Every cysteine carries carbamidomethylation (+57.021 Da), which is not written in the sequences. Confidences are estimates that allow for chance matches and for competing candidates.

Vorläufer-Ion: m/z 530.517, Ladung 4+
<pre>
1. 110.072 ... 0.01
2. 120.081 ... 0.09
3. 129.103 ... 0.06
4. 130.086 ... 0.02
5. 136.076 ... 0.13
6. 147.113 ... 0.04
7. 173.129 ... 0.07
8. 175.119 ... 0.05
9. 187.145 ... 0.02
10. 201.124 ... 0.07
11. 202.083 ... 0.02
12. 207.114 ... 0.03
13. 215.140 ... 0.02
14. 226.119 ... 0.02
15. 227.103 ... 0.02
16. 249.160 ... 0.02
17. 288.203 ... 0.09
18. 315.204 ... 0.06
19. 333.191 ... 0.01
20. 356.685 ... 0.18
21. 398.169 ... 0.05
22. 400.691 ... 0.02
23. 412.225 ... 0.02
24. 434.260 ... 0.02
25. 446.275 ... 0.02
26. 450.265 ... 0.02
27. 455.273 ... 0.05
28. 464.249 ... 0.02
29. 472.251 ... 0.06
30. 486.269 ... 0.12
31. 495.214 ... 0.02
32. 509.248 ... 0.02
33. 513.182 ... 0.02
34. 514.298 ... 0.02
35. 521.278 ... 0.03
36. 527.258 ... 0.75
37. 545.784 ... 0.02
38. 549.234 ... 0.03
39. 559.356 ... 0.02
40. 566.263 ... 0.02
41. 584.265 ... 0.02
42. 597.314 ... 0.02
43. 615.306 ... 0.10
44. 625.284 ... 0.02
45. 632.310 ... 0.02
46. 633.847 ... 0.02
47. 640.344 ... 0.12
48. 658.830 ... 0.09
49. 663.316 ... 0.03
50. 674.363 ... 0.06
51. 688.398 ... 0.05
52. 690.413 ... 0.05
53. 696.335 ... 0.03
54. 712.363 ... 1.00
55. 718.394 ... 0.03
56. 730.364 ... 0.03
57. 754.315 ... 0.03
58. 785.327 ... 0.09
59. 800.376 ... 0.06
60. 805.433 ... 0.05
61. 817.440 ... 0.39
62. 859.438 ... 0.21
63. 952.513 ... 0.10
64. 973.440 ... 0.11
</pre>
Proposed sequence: RAPSDIYSNYFDKQTSVK
Confidence: high
Could also be: none found
PTMs: none; Chemical formula: C94H143N25O31; Theoretical neutral mass: 2118.0382 Da; Share of listed intensity explained: 35%; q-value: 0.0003; Protein match: Heat shock protein 90, putative (BN1205_104350, B9QJS4); Protein positions: 409-426; Protein's organism: Toxoplasma gondii; Observed mass: 2118.039 Da; Residues the ladder does not order: R1-S4, N9-Y10, K13-Q14, T15-S16
Assignments:
ion	m/z
y1	147.113
y4	434.260
y6	690.413
y7	805.433
y8	952.513
y10^2+	615.306
y11^2+	658.830
b4	412.225
b5	527.258
b6	640.344
b10^2+	584.265
b16^3+	625.284
y1-H2O	129.103
y1-NH3	130.086
y3-H2O	315.204
b5-H2O	509.248
Imm-F	120.081
Imm-Y	136.076

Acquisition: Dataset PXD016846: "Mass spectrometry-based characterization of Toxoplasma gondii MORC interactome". Species listed for the study: Toxoplasma gondii RH and Toxoplasma gondii PRU. Conditions of this sample: genotype: HA-Flag-tagged MORC, ku80 knockout; material: parasite cell extract, affinity purified eluate gel band; treatment: anti-FLAG pull-down of MORC. Protease: trypsin.